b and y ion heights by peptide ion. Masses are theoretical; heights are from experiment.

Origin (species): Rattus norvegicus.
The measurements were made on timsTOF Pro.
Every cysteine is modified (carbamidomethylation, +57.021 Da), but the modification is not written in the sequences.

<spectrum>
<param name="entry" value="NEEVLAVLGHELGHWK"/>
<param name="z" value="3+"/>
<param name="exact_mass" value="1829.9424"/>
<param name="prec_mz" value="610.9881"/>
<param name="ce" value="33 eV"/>
<MZ>244.093 373.135 472.204 527.273 538.785 588.320 623.838 640.357 680.380 729.914 769.399 794.436 858.957 906.458 963.480 1076.564</MZ>
<relInt>24.0 30.1 36.3 48.6 74.0 50.7 54.8 65.8 100.0 41.1 24.7 74.0 59.6 26.7 13.0 6.2</relInt>
<annotation>"b2" "b3" "b4" "y4" "y9(2+)" "y10(2+)" "y11(2+)" "y5" "y12(2+)" "y13(2+)" "y6" "y14(2+)" "y15(2+)" "y7" "y8" "y9"</annotation>
</spectrum>

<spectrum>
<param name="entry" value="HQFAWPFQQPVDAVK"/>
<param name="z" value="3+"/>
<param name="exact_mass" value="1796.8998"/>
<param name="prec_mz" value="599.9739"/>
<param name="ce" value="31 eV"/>
<MZ>413.193 432.245 484.230 628.366 670.310 756.425 884.484 914.431</MZ>
<relInt>56.3 48.7 100.0 61.3 64.7 84.9 53.8 21.9</relInt>
<annotation>"b3" "y4" "b4" "y6" "b5" "y7" "y8" "b7"</annotation>
</spectrum>

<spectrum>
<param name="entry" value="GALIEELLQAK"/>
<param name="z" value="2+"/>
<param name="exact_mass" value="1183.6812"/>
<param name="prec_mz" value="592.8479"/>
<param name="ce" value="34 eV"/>
<MZ>242.150 346.208 355.234 459.293 484.277 572.377 613.319 701.419 726.403 830.462 943.546 1056.630</MZ>
<relInt>89.3 70.7 7.9 7.1 42.1 32.2 28.6 100.0 20.7 62.2 35.7 22.9</relInt>
<annotation>"b3" "y3" "b4" "y4" "b5" "y5" "b6" "y6" "b7" "y7" "y8" "y9"</annotation>
</spectrum>

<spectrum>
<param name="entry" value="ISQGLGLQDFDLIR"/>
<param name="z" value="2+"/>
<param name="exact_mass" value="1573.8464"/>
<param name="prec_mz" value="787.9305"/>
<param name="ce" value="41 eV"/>
<MZ>288.203 386.203 499.287 516.314 556.309 663.382 669.393 778.409 797.452 906.468 1019.552 1076.573 1174.574 1189.658 1246.679</MZ>
<relInt>16.7 30.6 50.7 38.9 37.5 37.5 30.6 47.9 100.0 49.3 31.2 53.5 37.5 36.8 40.3</relInt>
<annotation>"y2" "b4" "b5" "y4" "b6" "y5" "b7" "y6" "b8" "y7" "y8" "y9" "b11" "y10" "y11"</annotation>
</spectrum>

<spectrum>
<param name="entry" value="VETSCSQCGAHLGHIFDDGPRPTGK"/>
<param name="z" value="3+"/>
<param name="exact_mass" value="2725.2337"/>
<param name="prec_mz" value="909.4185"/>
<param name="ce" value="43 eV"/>
<MZ>402.235 698.852 712.410 823.924 827.437 887.953 952.350 1007.923 1031.997 1075.513 1089.532 1199.045 1249.569 1314.090</MZ>
<relInt>100.0 57.1 42.0 95.6 57.1 11.6 24.1 61.6 36.6 64.3 33.0 11.6 50.0 66.1</relInt>
<annotation>"y4" "y13(2+)" "y7" "y15(2+)" "y8" "y17(2+)" "b8" "b18(2+)" "y19(2+)" "y20(2+)" "y10" "y22(2+)" "y23(2+)" "y24(2+)"</annotation>
</spectrum>

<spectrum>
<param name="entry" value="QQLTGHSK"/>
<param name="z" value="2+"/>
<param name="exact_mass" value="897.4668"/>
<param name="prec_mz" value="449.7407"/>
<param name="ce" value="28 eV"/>
<MZ>234.145 371.204 428.225 528.278 529.273 642.357 665.337 752.369 770.416</MZ>
<relInt>47.1 66.7 78.4 52.9 100.0 84.3 42.2 38.2 48.0</relInt>
<annotation>"y2" "y3" "y4" "b5" "y5" "y6" "b6" "b7" "y7"</annotation>
</spectrum>

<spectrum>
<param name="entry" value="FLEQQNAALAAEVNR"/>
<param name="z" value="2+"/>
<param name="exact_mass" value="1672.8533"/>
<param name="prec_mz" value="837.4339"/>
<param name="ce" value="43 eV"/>
<MZ>261.160 289.162 388.230 390.202 517.273 518.261 588.310 646.320 659.347 760.362 772.431 831.400 843.468 902.437 914.505 1015.521 1028.548 1086.558 1156.607 1157.595 1284.666 1286.638 1385.706 1413.708 1526.792</MZ>
<relInt>28.6 33.8 16.3 38.2 70.8 18.8 23.1 56.9 100.0 29.8 82.8 29.5 70.2 14.1 50.4 10.8 39.4 16.3 35.4 6.8 17.8 10.8 13.8 11.4 2.8</relInt>
<annotation>"b2" "y2" "y3" "b3" "y4" "b4" "y5" "b5" "y6" "b6" "y7" "b7" "y8" "b8" "y9" "b9" "y10" "b10" "y11" "b11" "y12" "b12" "b13" "y13" "y14"</annotation>
</spectrum>

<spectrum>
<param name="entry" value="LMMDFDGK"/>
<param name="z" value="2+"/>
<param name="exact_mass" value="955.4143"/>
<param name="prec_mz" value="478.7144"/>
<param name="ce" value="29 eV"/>
<MZ>319.161 466.230 581.257 712.297 843.338</MZ>
<relInt>67.3 65.4 52.3 87.8 100.0</relInt>
<annotation>"y3" "y4" "y5" "y6" "y7"</annotation>
</spectrum>